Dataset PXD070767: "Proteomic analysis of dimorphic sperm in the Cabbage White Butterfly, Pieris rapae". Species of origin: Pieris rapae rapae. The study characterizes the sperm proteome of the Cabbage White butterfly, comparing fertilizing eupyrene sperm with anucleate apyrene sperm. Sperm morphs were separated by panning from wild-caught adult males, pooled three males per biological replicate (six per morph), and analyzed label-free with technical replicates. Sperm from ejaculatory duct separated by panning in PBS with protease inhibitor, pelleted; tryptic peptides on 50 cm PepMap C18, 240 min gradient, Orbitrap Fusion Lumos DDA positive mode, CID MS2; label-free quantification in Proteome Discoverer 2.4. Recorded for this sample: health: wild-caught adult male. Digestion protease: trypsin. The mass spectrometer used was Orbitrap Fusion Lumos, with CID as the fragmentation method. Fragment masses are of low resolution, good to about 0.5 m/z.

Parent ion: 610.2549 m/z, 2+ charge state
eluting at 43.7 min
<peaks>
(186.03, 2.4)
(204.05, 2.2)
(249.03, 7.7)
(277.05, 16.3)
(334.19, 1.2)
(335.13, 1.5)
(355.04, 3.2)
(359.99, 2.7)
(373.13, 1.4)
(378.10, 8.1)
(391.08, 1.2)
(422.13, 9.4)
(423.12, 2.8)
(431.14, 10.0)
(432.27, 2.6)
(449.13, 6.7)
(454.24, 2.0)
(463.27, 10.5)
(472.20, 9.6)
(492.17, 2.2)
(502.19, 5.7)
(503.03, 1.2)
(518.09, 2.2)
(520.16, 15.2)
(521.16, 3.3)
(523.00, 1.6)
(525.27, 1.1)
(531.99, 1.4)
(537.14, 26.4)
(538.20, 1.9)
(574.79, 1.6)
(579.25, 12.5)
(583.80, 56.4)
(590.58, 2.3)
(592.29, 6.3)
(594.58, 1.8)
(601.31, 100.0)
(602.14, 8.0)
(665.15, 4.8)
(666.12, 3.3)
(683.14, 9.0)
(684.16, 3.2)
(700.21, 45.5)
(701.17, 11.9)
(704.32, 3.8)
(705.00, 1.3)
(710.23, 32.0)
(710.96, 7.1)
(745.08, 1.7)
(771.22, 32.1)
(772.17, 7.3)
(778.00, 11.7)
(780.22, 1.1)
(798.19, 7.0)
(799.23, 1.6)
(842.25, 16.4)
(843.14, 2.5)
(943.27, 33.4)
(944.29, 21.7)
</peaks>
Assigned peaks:
a2	249.03
b2	277.05
b3-18	359.99
b3	378.10
y3	422.13
y3 iso1	423.12
b4-18	431.14
b4-18 iso1	432.27
b4	449.13
y8-18^2	463.27
y8^2	472.20
a5	492.17
b5-18	502.19
b5-18 iso1	503.03
b5	520.16
b5 iso1	521.16
y4	537.14
y4 iso1	538.20
precursor-18^2	601.31
b6-18	665.15
b6 or y5-17	683.14
y5	700.21
y5 iso1	701.17
y6	771.22
y6 iso1	772.17
b7-18	780.22
b7	798.19
b7 iso1	799.23
y7	842.25
y7 iso1	843.14
y8	943.27
y8 iso1	944.29
Putative peptide: FETAAYDSC[Carbamidomethyl]R
Probability correct: 0.99
Modified residues: carbamidomethylation on C9
Precursor mass error: -1.9 ppm
Explained intensity: 71%
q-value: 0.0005
Residues whose order the peaks leave open: F1-E2, S8-R10